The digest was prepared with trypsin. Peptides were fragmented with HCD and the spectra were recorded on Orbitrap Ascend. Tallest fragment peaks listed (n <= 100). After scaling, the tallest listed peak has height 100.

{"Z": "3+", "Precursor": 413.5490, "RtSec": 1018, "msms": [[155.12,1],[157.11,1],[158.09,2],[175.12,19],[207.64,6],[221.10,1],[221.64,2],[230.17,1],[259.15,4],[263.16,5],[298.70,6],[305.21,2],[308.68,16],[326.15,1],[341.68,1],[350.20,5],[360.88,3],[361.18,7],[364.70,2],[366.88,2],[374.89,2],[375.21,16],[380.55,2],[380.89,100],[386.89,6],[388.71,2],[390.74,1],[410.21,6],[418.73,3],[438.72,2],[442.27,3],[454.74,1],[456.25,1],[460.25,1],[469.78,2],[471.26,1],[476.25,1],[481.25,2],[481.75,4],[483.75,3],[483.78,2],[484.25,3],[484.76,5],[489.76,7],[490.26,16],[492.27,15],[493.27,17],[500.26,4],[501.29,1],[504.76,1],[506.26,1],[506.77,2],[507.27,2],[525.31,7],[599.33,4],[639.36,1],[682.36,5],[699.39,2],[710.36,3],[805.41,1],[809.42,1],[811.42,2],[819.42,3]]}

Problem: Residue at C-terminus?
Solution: Arginine [R].

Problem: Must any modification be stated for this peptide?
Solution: Yes, a TMTpro tag on the N-terminus and phosphorylation on T2.

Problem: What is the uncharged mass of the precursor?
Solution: 1237.625 Da, obtained as 3 × (m/z − 1.00728).

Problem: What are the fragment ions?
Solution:
y1 +R	175.12
y3 +GE	361.18
y4^2 +R	259.15
y5^2 +V	308.68
b1 +(tmtpro)-H	442.27
b1^2	221.64
y1-H2O	157.11
y1-NH3	158.09
y4-NH3	500.26
y5-NH3	599.33
y6-H3PO4	699.39
y6-H3PO4^2	350.20
b2-H3PO4	525.31
b2-H3PO4^2	263.16
b4-H3PO4^2	390.74
b6-H3PO4^2	483.78
precursor-H3PO4^3	380.89
intact tag	305.21

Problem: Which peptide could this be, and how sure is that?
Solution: (tmtpro)-HT(ph)VRGER
Confidence: 0.99
Close rivals: none

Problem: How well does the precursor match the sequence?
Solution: A theoretical m/z of 413.5491 puts the error at -0.1 ppm.

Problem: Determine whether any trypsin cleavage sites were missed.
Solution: The number of missed sites is 1: after R4.

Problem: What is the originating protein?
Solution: Microtubule-associated protein RP/EB family member 2 (MAPRE2, Q15555), residues 32 to 38.

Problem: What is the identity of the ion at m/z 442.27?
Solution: mz=442.27; ion=b1; description=the first residue (H), charge 1+